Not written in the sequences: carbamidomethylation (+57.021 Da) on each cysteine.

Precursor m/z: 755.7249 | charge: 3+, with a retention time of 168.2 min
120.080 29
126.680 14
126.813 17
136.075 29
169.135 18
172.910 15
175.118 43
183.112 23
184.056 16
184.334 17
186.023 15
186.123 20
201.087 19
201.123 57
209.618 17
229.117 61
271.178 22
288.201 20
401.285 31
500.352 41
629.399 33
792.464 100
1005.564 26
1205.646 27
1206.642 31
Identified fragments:
175.118 y(1)
288.201 y(2)
401.285 y(3)
500.352 y(4)
629.399 y(5)
792.464 y(6)
1005.564 y(8)
1205.646 y(10)
229.117 b(2)
271.178 y(2)-NH3
201.123 a(2)
201.087 AE internal
136.075 imm(Y)
1206.642 y(10) M+1
Hits:
  LDLDTSSNTLAENVYEVILR (very likely, 90%)
Formula: C98H161N25O36
Mass error: -0.3 ppm
Explained intensity: 73%
From protein: Protein-export protein SecB (secB, B4F139)
Order not fixed by the main ion series: L1-D2, L3-L10, A11-E12, N13-V14

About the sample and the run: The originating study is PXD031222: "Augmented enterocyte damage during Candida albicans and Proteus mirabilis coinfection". Organisms in this study: Candida albicans and Proteus mirabilis HI4320. Sample details: strain: HI4320; medium: KBM cell culture medium; treatment: none (unconditioned medium); time: 5 h. Digestion was done with trypsin. Data were collected on Q Exactive HF.